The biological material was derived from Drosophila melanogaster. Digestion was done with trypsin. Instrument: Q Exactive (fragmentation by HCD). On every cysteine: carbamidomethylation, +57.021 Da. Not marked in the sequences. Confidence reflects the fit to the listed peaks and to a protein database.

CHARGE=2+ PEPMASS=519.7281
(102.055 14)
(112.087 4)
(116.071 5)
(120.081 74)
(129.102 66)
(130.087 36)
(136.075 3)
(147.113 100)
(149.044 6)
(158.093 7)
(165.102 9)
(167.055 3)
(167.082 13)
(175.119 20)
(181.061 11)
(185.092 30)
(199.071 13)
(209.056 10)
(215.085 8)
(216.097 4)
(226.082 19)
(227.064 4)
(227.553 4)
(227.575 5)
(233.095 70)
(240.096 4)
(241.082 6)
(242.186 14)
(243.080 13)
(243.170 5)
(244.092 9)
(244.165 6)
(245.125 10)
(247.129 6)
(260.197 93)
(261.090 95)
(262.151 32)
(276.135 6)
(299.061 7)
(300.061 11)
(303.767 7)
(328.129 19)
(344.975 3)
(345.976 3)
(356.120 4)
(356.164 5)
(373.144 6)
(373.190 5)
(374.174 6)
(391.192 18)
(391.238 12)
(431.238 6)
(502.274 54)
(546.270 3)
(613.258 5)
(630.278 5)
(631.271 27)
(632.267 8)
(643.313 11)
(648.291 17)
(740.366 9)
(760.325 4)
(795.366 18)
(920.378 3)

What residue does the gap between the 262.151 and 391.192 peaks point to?
Measured gap 129.041 versus residue mass 129.043: a match to glutamate (E).

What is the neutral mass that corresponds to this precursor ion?
Neutral mass: 1037.442 Da; formula: (m/z − 1.00728) × 2.

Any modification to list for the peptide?
The answer is no.

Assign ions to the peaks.
y1 +R 175.119, y2 +S 262.151, y3 +E 391.192, y5 +QE 648.291, y6 +F 795.366, b2 +EN 244.092, y1-NH3 158.093, y2-NH3 245.125, y5-H2O 630.278, y5-NH3 631.271, b2-H2O 226.082, b2-NH3 227.064, a1 102.055, a2 216.097, Imm-R-NH3 112.087, Imm-F 120.081

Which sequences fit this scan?
ENFQEESR
Reliability: high, 95%

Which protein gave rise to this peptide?
Cytochrome P450 4g1 (Cyp4g1, Q9V3S0), residues 278 to 285.

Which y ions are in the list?
y1, y2, y3, y5 and y6.

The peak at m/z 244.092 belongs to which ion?
The ion observed at m/z 244.092 is b2. It represents the first 2 residues (EN), charge 1+.

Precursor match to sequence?
The m/z should be 519.7280 in theory, so the error is +0.2 ppm.